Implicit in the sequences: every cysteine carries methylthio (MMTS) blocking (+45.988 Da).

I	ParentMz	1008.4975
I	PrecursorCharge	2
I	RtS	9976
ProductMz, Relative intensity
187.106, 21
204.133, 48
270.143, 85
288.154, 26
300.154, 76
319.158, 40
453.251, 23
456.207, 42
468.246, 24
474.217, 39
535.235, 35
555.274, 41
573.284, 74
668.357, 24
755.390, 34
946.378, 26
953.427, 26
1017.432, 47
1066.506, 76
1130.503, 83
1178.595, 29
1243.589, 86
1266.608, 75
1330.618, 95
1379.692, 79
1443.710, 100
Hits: {"SSLADVLSILAM(ox)TYSEN(deam)GK": "99%"}
PTMs: oxidation on M12 and deamidation on N17 | Elemental formula: C86H142N20O33S | Precursor mass error: +1.8 ppm | Intensity explained: 87% | Cleavages seen: 11 of 18 | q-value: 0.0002 | Protein: 26S proteasome regulatory subunit RPN1 (RPN1, P38764) | Position in protein: 113-131 | Organism: Saccharomyces cerevisiae
Fragment annotation: {"187.11": "y_2-NH3", "204.13": "y_2", "270.14": "b_3-H2O", "288.15": "b_3", "300.15": "LAD internal", "319.16": "y_3", "456.21": "b_5-H2O", "474.22": "b_5", "535.24": "y_5", "555.27": "b_6-H2O", "573.28": "b_6", "668.36": "b_7-H2O", "755.39": "b_8-H2O", "946.38": "y_8", "1017.43": "y_9", "1066.51": "y_10-CH4SO", "1130.50": "y_10", "1243.59": "y_11", "1330.62": "y_12", "1379.69": "y_13-CH4SO", "1443.71": "y_13"}

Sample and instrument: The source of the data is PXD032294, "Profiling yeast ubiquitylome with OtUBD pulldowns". This sample is of Saccharomyces cerevisiae origin. Recorded for this sample: material: whole cell lysate, affinity pulldown eluate; medium: YPD; time: mid-exponential phase. Digestion was done with trypsin. Instrument of acquisition: Q Exactive.